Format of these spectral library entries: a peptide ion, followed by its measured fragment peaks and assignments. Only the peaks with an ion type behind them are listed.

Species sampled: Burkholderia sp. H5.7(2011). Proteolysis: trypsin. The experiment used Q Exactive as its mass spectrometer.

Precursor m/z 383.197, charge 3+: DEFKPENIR
<peaks>
84.045: 131 = Imm-E-H2O
84.081: 297 = Imm-K-NH3
86.097: 337 = Imm-L/I
87.056: 28 = Imm-N
88.040: 192 = a1+
102.055: 133 = Imm-E
112.087: 13 = Imm-R-NH3
120.081: 196 = Imm-F
158.092: 19 = y1-NH3+
175.119: 187 = y1+
217.082: 355 = a2+
226.154: 14 = internal KP
245.076: 76 = b2+
276.171: 91 = internal FK
288.203: 91 = y2+
306.163: 31 = y5-NH3++
314.674: 124 = y5++
341.146: 33 = internal PEN
370.208: 51 = y6-NH3++
378.722: 136 = y6++
402.245: 101 = y3+
452.256: 29 = y7++
507.771: 40 = y8-H2O++
508.271: 51 = y8-H2O++ iso1
513.276: 34 = y4-H2O+
531.287: 72 = y4+
611.313: 50 = y5-NH3+
628.340: 1000 = y5+
</peaks>
Confidence: 0.99